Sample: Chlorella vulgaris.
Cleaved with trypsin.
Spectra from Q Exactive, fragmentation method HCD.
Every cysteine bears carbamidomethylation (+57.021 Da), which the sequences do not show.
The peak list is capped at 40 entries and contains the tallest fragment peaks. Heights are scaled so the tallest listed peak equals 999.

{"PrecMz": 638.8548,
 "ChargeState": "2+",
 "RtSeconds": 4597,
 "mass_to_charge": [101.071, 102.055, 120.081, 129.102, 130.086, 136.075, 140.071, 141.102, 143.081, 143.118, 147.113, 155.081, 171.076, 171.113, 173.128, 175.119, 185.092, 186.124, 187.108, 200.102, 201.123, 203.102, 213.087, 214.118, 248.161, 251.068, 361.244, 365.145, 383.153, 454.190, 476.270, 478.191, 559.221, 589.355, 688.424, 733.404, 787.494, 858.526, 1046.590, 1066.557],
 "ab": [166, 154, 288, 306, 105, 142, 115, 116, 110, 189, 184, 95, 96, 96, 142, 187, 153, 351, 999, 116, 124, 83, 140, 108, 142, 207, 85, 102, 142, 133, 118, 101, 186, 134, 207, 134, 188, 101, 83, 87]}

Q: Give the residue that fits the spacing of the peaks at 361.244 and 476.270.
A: It works out to 115.026, which fits aspartate (D) (residue mass 115.027).

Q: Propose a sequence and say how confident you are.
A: ETSTAVVIDITK - 99%

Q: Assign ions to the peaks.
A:
- a_1, 102.055
- y_1-H2O, 129.102
- y_1-NH3, 130.086
- y_1, 147.113
- a_2, 203.102
- b_2-H2O, 213.087
- y_2, 248.161
- y_3, 361.244
- y_4, 476.270
- y_5, 589.355
- y_6, 688.424
- y_7, 787.494
- y_8, 858.526

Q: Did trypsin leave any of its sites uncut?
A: No missed sites.

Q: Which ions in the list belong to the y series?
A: y1, y2, y3, y4, y5, y6, y7 and y8.

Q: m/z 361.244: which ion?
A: m/z 361.244, ion y_3, the last 3 residues (ITK), charge 1+.